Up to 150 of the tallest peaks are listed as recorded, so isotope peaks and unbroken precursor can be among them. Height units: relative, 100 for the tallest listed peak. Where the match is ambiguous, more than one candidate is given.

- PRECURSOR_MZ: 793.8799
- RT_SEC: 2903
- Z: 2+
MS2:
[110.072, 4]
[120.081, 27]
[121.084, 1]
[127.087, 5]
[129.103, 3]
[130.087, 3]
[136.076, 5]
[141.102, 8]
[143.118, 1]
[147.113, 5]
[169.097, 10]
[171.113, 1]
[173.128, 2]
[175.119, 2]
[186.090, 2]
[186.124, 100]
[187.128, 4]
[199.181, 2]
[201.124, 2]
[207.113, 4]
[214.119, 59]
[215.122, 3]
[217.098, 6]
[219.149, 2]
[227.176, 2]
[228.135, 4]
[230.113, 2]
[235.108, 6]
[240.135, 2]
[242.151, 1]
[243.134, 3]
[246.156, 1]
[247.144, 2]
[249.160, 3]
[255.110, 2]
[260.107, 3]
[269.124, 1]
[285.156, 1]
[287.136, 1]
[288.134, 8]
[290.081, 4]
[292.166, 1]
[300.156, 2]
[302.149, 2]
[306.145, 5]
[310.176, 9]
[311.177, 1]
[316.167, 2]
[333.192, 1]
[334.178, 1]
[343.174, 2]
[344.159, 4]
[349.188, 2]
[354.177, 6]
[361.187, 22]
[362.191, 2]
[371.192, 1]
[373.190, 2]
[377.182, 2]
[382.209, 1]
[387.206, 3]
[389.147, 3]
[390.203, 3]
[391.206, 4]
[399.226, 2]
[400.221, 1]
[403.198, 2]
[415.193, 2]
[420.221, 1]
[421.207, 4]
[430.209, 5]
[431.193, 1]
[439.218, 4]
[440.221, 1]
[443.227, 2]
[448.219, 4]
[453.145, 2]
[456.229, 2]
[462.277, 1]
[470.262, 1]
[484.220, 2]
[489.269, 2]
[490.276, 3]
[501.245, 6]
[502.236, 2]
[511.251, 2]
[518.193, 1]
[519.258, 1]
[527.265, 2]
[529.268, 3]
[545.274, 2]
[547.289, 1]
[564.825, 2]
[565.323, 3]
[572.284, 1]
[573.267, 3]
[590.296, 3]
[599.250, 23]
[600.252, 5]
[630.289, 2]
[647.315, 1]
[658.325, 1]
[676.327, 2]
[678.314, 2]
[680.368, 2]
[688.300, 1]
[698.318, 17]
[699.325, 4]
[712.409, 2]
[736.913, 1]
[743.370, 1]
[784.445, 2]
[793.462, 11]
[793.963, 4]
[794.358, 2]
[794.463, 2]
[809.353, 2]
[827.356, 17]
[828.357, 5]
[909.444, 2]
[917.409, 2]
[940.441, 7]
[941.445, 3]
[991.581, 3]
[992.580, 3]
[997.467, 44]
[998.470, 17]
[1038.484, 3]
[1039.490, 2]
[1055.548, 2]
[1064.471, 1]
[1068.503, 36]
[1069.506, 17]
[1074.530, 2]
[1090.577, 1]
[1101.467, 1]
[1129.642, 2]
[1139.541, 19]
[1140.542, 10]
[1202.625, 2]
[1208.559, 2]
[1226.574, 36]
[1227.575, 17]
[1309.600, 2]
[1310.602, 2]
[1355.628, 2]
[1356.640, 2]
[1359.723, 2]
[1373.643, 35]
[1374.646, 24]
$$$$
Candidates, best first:
1) NVFSAAGLEVC[Carbamidomethyl]EYK (prob. 99%)
Elemental formula: C70H107N17O23S
Error: +0.4 ppm
Share of listed intensity explained: 81%
Bond coverage: 12 of 13
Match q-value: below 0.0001
Protein match: Aminotransferase (GPY51_00350, A0A6L9JIC2)
Residues: 135-148
Protein's organism: Photorhabdus laumondii
Measured neutral mass: 1585.745 Da
Order not fixed by the main ion series: N1-V2
Fragment ions: 120.08 -> Imm-F | 121.08 -> Imm-F+i | 129.10 -> y1-H2O | 130.09 -> y1-NH3 | 136.08 -> Imm-Y | 143.12 -> internal GL-CO | 147.11 -> y1 | 171.11 -> internal GL | 186.12 -> a2 | 187.13 -> a2+i | 207.11 -> internal FS-CO | 214.12 -> b2 | 215.12 -> b2+i | 217.10 -> internal FS-H2O | 219.15 -> internal VF-CO | 230.11 -> internal SAA | 235.11 -> internal FS | 242.15 -> internal AGL | 243.13 -> internal LE | 247.14 -> internal VF | 260.11 -> internal VC[Carbamidomethyl] | 287.14 -> internal SAAG | 288.13 -> internal FSA-H2O | 290.08 -> internal C[Carbamidomethyl]E | 292.17 -> y2-H2O | 300.16 -> internal GLE | 306.15 -> internal FSA | 310.18 -> y2 | 311.18 -> y2+i | 316.17 -> internal VFS-H2O | 333.19 -> a3 | 334.18 -> internal VFS | 343.17 -> b3-H2O | 344.16 -> b3-NH3 | 361.19 -> b3 | 362.19 -> b3+i | 371.19 -> internal AGLE | 377.18 -> internal FSAA | 389.15 -> internal EVC[Carbamidomethyl] | 399.23 -> internal GLEV | 420.22 -> a4 | 421.21 -> y3-H2O | 430.21 -> b4-H2O | 431.19 -> b4-NH3 | 439.22 -> y3 | 440.22 -> y3+i | 448.22 -> b4 | 453.15 -> internal C[Carbamidomethyl]EY | 501.25 -> b5-H2O | 502.24 -> internal LEVC[Carbamidomethyl] | 518.19 -> internal EVC[Carbamidomethyl]E | 519.26 -> b5 | 572.28 -> b6-H2O | 573.27 -> b6-NH3 | 590.30 -> b6 | 599.25 -> y4 | 600.25 -> y4+i | 630.29 -> b7-NH3 | 647.32 -> b7 | 678.31 -> y12-H2O²⁺ | 698.32 -> y5 | 699.33 -> y5+i | 743.37 -> b8-NH3 | 809.35 -> y6-H2O | 827.36 -> y6 | 828.36 -> y6+i | 940.44 -> y7 | 941.45 -> y7+i | 997.47 -> y8 | 998.47 -> y8+i | 1068.50 -> y9 | 1069.51 -> y9+i | 1139.54 -> y10 | 1140.54 -> y10+i | 1208.56 -> y11-H2O | 1226.57 -> y11 | 1227.58 -> y11+i | 1355.63 -> y12-H2O | 1356.64 -> y12-H2O+i | 1373.64 -> y12 | 1374.65 -> y12+i

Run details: In terms of species, the sample is from Photorhabdus laumondii. Protein digestion was performed with trypsin. Mass spectrometer used: Q Exactive.